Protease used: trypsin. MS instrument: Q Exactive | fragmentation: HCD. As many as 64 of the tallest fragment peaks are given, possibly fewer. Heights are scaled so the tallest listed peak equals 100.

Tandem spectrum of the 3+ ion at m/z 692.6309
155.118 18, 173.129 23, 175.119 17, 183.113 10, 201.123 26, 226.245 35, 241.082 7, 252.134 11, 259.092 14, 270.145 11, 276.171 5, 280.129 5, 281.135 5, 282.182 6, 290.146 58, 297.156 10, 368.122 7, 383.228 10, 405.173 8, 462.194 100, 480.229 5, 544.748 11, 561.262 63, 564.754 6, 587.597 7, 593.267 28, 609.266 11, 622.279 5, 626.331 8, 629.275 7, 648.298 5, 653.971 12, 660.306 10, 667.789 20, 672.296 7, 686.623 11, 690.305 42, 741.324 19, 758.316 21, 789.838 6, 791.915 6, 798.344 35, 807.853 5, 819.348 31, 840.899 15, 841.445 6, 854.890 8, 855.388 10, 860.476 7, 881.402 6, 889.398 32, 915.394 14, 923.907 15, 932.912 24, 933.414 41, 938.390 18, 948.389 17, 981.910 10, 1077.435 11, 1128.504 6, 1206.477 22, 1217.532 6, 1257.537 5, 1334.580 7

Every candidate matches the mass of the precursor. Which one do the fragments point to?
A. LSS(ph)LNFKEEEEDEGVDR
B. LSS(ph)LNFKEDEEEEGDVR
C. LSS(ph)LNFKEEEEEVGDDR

The answer is LSS(ph)LNFKEEEEEVGDDR, option C. The b and y ions that match come to 20 for A, 12 for B and 26 for C.

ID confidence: 99%
Peak identities: a2+ = 173.13; y1+ = 175.12; b2-H2O+ = 183.11; b2+ = 201.12; internal-EE-H2O = 241.08; internal-EE = 259.09; b3-H3PO4+ = 270.15; internal-FK = 276.17; y5++ = 281.14; y2+ = 290.15; b3+ = 368.12; b4-H3PO4+ = 383.23; y3+ = 405.17; y4+ = 462.19; y5+ = 561.26; b9++ = 564.75; b10++ = 629.28; y11++ = 667.79; y6-H2O+ = 672.30; prec-H2O+++ = 686.62; y6+ = 690.31; y12++ = 741.32; b12++ = 758.32; y13-NH3++ = 789.84; y13++ = 798.34; b13++ = 807.85; y7+ = 819.35; y14++ = 854.89; y14++ 13C = 855.39; y15-H3PO4++ = 889.40; y16-H3PO4++ = 932.91; y16-H3PO4++ 13C = 933.41; y15++ = 938.39; y8+ = 948.39; y16++ = 981.91; y9+ = 1077.44; b9+ = 1128.50; y10+ = 1206.48; b10+ = 1257.54; y11+ = 1334.58